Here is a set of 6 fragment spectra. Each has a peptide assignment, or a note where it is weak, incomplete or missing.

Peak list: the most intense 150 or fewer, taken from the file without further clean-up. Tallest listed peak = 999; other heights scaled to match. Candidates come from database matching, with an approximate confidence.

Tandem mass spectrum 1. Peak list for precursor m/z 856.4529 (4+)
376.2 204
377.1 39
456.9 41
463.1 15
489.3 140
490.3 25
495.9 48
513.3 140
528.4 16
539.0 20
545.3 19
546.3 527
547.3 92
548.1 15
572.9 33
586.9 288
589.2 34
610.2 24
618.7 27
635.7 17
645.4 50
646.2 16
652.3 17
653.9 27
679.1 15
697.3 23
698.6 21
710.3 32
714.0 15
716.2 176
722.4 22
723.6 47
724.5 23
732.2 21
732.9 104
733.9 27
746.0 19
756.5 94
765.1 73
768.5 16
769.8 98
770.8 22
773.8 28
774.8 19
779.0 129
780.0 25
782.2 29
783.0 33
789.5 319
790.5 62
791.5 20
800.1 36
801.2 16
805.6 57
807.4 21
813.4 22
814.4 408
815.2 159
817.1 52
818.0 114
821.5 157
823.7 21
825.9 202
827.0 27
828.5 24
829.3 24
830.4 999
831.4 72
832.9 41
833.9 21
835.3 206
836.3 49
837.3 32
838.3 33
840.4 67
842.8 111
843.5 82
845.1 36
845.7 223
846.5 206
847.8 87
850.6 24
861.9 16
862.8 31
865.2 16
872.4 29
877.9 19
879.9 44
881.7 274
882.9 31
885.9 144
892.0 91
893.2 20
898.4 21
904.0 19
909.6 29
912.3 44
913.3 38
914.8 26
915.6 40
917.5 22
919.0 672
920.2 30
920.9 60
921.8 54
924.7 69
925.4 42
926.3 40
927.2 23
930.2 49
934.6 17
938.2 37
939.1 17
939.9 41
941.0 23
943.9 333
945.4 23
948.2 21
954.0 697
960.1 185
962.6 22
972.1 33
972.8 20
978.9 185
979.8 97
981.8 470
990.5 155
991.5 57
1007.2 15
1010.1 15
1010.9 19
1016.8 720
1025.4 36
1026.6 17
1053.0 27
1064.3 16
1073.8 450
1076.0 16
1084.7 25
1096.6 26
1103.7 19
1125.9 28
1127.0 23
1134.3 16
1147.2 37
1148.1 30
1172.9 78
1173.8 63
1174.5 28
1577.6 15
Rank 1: (tmt)-HGDLLFLFPSSLAGPSSEM(cam)ETSTSVGLK(tmt)
Confidence in the match: fair, 65%
Not ruled out: something else - speculative, 35%
Marked peaks:
546.3: y3
814.4: b13++
586.9: b8++
376.2: y1
978.9: b17++
821.5: y13++
990.5: y17++
489.3: y2
513.3: b7++
779.0: b12++
842.8: b14++
547.3: y3 13C
645.4: y4
377.1: y1 13C
490.3: y2 13C
898.4: y15++
646.2: y4 13C

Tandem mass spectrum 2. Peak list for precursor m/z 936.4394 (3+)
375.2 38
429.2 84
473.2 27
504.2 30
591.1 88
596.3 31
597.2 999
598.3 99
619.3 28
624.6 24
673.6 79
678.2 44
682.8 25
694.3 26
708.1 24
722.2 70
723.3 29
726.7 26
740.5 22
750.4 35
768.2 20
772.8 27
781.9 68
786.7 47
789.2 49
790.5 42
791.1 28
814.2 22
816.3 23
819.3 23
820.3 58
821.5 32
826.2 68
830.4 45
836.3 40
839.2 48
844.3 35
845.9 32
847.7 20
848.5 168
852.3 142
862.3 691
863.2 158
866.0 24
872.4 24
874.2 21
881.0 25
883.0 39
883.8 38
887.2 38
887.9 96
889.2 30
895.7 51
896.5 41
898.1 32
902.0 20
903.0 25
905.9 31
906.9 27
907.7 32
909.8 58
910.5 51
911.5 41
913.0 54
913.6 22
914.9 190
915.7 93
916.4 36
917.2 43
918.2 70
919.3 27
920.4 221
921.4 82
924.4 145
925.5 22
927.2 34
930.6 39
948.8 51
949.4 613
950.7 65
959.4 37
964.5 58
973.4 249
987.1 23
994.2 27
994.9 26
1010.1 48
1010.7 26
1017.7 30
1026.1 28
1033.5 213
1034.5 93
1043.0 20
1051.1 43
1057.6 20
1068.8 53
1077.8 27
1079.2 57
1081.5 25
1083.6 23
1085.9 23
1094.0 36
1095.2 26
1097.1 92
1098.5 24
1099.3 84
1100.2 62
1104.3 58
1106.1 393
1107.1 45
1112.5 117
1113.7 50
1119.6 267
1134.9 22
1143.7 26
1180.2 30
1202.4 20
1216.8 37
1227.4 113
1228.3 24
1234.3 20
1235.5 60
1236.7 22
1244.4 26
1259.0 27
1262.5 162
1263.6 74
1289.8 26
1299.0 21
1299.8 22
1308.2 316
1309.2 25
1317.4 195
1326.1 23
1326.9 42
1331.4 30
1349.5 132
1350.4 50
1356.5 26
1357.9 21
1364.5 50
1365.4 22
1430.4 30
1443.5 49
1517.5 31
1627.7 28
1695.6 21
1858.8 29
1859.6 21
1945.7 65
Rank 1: (tmt)-AQPAPPELN(deam)SESEDYSPSSSETVR
Confidence in the match: good, 95%
Formula: C115[13C]4H184N29[15N]O48
Precursor error: -0.7 ppm
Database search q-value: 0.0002
Marked peaks:
597.2: b4
862.3: y8
949.4: y9
1106.1: y20++
1308.2: b23-H2O++
973.4: b16++
920.4: b7
1033.5: b8
1317.4: b23++
848.5: b14++
863.2: y8 13C
1112.5: y10
1227.4: y11
598.3: b4 13C
887.9: y16++
1034.5: b8 13C
1097.1: y20-H2O++
591.1: y5
429.2: b2
921.4: b7 13C
722.2: y13++
1235.5: b10
1364.5: b11
1443.5: y13
786.7: y14++
678.2: y6
375.2: y3
844.3: y8-H2O
504.2: y4
1858.8: b15
1356.5: y12
694.3: b5
1228.3: y11 13C
1365.4: b11 13C
1859.6: b15 13C

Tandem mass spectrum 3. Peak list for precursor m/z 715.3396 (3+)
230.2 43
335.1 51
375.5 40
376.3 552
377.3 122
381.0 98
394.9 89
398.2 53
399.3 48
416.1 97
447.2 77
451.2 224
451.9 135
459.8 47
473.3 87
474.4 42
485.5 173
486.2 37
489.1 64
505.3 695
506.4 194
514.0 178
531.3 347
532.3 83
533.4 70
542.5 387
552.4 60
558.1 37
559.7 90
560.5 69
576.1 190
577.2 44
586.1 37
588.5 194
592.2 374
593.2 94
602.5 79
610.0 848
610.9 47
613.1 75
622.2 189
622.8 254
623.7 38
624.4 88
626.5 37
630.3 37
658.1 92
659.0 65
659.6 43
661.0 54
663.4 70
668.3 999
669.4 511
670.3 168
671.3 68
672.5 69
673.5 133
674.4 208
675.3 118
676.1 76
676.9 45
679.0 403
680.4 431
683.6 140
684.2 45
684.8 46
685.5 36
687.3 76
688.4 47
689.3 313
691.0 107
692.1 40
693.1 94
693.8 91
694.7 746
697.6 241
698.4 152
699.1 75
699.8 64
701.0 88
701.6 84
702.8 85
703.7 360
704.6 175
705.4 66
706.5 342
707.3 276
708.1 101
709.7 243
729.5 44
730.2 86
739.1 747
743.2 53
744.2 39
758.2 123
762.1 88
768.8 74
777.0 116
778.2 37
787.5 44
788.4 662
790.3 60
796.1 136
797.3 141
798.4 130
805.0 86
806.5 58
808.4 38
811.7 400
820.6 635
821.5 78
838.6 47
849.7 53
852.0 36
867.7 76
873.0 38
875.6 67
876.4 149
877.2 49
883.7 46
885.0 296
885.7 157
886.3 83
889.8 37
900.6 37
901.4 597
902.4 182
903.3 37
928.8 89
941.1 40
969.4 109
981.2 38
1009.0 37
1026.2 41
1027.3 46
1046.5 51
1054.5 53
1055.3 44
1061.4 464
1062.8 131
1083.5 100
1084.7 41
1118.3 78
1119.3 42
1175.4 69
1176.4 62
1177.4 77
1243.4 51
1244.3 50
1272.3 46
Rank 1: (tmt)-DSC(cam)PVLC(cam)GGN(deam)GEYEK(tmt)
Confidence in the match: good, 95%
Formula: C84[13C]8H144N20[15N]2O32S2
Precursor error: +0.1 ppm
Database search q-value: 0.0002
Marked peaks:
668.3: y3
739.1: b12++
505.3: y2
788.4: b5
820.6: b13++
901.4: b6
376.3: y1
669.4: y3 13C
1061.4: b7
679.0: y10++
542.5: y8++
592.2: b3
531.3: b7++
689.3: b4
885.0: b14++
709.7: parent-H2O+++
674.4: b11++
506.4: y2 13C
588.5: b9++
622.2: y9++
902.4: b6 13C
514.0: y7++
485.5: y6++
797.3: y4
377.3: y1 13C
777.0: y12++
969.4: y6
1083.5: y8
593.2: b3 13C
559.7: b8++
1175.4: b9
1176.4: b9 13C
1243.4: y9
1244.3: y9 13C
1084.7: y8 13C

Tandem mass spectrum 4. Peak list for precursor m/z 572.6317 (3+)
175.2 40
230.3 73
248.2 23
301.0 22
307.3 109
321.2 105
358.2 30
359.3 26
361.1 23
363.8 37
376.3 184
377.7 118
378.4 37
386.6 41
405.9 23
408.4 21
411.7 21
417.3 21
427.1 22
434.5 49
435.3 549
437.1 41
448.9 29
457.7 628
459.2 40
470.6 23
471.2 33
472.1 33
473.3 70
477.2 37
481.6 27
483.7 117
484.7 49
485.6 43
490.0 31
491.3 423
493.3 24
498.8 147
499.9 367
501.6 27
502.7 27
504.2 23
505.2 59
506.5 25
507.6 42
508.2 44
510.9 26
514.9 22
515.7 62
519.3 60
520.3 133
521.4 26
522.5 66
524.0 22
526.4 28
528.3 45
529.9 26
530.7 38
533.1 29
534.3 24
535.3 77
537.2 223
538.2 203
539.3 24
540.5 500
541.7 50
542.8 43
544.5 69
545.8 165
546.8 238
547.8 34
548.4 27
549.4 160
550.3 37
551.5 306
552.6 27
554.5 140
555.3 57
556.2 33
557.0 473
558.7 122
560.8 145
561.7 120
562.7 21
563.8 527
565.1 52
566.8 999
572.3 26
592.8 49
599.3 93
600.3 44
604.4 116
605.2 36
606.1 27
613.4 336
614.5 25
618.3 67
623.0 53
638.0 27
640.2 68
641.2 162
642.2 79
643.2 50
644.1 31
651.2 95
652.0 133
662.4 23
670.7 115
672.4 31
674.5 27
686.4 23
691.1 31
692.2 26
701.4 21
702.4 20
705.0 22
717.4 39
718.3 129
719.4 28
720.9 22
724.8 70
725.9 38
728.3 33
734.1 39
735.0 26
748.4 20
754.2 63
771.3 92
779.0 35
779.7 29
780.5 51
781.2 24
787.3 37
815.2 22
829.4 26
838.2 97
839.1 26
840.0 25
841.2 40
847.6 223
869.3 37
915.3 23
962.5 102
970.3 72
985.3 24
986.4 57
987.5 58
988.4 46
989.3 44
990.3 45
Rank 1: (tmt)-NC(cam)HLN(deam)ENIDK(tmt)
Confidence in the match: good, 90%
Not ruled out: (tmt)-N(deam)C(cam)HLNENIDK(tmt) - speculative, 5%
Localization is not certain.
Formula: C66[13C]8H120N18[15N]2O24S
Precursor error: +1.1 ppm
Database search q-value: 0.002
Marked peaks for the first candidate:
566.8: parent-H2O+++
435.3: b5++
557.0: b7++
491.3: y2
499.9: b6++
613.4: a3 or b8++
847.6: y5
376.3: y1
641.2: b3
718.3: y4
377.7: b4++
604.4: y3
670.7: b9++
321.2: b3++
962.5: y6
642.2: b3 13C
605.2: y3 13C
719.4: y4 13C
504.2: b2

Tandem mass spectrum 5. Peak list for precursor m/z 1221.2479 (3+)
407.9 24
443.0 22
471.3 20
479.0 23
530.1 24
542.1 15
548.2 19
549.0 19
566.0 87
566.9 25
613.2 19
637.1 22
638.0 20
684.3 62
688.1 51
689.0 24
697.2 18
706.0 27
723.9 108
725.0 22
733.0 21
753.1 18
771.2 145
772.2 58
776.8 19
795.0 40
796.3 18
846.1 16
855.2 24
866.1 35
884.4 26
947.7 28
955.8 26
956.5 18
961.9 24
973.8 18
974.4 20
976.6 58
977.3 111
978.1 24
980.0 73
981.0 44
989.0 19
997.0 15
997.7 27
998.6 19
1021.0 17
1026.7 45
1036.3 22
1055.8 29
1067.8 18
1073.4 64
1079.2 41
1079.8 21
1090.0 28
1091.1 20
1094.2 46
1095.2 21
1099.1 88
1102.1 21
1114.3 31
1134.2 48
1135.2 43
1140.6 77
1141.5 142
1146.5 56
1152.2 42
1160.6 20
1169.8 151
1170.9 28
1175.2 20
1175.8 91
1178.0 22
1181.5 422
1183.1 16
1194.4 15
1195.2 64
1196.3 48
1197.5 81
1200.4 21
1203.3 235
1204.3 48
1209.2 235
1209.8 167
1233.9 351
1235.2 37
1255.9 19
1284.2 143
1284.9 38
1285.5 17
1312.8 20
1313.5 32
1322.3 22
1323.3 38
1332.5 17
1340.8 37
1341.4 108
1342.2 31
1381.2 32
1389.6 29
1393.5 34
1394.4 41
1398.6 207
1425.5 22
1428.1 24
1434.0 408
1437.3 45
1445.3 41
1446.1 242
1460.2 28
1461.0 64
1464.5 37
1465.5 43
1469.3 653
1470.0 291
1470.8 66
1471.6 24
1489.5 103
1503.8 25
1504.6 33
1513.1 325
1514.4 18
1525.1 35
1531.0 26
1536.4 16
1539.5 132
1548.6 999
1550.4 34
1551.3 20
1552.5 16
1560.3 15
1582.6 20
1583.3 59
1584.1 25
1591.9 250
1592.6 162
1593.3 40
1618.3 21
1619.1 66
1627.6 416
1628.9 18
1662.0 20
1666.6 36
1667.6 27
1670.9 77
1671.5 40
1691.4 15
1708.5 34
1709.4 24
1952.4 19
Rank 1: (tmt)-IQAAASPPANATAASDTNAGDRGQTNNAASASASNST isolated at M+1
Confidence in the match: tentative, 40%
Not ruled out: (tmt)-IQAAASPPANATAASDTN(deam)AGDRGQTNNAASASASNST - speculative, 15%; (tmt)-IQAAASPPANATAASDTNAGDRGQTN(deam)NAASASASNST - speculative, 15%; (tmt)-IQAAASPPANATAASDTNAGDRGQTNN(deam)AASASASNST - speculative, 10%; something else - speculative, 20%
The extra dalton could be deamidation or an isotope peak.
Marked peaks for the first candidate:
1548.6: b31++
1469.3: b29++
1627.6: b33++
1434.0: b28++
1233.9: b24++
1513.1: b30++
1591.9: b32++
1398.6: b27++
1169.8: b23++
771.2: b6
1284.2: b25++
1141.5: b22++
1539.5: b31-H2O++
977.3: b19++
1341.4: b26++
1489.5: y32++
1099.1: y23++
566.0: y6
1670.9: b34++
684.3: b5
772.2: b6 13C
566.9: y6 13C
637.1: y7

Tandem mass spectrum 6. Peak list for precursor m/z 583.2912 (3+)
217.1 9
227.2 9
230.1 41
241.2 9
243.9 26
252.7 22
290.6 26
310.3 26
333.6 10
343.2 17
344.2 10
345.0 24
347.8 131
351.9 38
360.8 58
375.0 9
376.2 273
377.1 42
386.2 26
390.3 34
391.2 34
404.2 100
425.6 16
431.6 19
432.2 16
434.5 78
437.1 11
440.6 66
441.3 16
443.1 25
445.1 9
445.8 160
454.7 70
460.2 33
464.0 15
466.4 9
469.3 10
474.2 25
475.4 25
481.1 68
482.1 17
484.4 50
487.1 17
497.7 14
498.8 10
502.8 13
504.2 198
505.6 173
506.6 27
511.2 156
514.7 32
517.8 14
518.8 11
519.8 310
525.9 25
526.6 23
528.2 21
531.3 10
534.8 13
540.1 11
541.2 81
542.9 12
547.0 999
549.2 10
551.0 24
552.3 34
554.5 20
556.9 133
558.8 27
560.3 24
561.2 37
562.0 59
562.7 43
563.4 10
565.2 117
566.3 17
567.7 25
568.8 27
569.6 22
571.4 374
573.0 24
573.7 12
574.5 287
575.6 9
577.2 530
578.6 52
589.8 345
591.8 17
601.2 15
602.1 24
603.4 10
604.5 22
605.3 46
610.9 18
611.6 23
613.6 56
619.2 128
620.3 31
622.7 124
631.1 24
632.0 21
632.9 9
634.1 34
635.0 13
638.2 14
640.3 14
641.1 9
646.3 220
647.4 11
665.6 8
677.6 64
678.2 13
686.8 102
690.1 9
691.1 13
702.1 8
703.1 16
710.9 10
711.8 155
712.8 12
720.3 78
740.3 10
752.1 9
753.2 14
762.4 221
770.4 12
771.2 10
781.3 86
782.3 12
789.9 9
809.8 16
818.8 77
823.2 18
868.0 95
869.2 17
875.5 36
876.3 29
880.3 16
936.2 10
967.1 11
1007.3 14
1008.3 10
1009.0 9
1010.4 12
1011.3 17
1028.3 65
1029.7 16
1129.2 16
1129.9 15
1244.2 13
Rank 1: (tmt)-LMC(cam)FSC(cam)TDQK(tmt)
Confidence in the match: firm, 99%
Formula: C68[13C]8H124N16[15N]2O22S3
Precursor error: +0.5 ppm
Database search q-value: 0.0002
Marked peaks:
577.2: parent-H2O+++
376.2: y1
504.2: y2
505.6: b6-H2O++
619.2: y3
622.7: b8++
565.2: b7++
686.8: b9++
781.3: b4
720.3: y4
440.6: y5++
1028.3: b6
484.4: y6++
377.1: y1 13C
514.7: b6++
620.3: y3 13C
474.2: b2
782.3: b4 13C

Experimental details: The biological source of the sample is Mus musculus. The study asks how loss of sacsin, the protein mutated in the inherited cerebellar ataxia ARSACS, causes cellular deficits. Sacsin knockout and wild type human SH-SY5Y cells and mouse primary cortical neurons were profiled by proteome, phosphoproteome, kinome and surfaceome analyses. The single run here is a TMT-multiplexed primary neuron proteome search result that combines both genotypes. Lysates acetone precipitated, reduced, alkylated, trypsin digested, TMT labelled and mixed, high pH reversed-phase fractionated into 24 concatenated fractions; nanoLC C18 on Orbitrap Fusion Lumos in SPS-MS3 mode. Protease: trypsin. Precursors were fragmented using CID. Fragments were measured at unit resolution, so match them within 0.5 m/z.